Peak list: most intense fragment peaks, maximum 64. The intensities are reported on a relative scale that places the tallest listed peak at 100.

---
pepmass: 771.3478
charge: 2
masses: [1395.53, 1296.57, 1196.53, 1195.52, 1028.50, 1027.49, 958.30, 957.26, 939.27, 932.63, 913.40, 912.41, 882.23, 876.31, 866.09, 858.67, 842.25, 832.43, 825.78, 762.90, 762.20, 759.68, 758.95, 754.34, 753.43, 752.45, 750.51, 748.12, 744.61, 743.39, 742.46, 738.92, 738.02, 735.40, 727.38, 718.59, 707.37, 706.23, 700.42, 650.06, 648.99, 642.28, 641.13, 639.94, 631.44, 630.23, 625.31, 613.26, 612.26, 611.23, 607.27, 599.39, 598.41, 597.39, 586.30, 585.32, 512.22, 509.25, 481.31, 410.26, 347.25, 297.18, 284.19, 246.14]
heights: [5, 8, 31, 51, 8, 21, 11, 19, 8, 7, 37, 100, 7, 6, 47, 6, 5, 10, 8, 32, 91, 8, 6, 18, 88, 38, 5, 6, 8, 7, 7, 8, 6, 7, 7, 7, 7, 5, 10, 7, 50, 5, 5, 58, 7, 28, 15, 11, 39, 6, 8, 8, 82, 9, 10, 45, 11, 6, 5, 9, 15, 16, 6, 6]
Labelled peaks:
585.32	y5
700.42	y6
912.41	y8
1027.49	y9
1195.52	y11
598.41	y11 2+
1296.57	y12
648.99	y12 2+
246.14	b2
347.25	b3
630.23	b6
727.38	b7
842.25	b8
957.26	b9
1395.53	b13
639.94	y12-H2O 2+
612.26	b6-H2O
939.27	b9-H2O
762.20	prec-H2O 2+
586.30	y5 isotope
913.40	y8 isotope
958.30	b9 isotope
1028.50	y9 isotope
1196.53	y11 isotope
Candidates:
1. MNTPADPDDPNVQK	99%
Modifications: none | Theoretical neutral mass: 1540.6828 Da | Bond coverage: 8 of 13 | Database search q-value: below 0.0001 | Order not fixed by the main ion series: M1-N2, P4-A5, P10-Q13

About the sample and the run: Taxonomy: Magallana gigas. The sample: material: gill mitochondria; extract: phosphoprotein-enriched mitochondrial proteins. The peptides result from digestion with trypsin. Fragment tolerance: 0.5 m/z.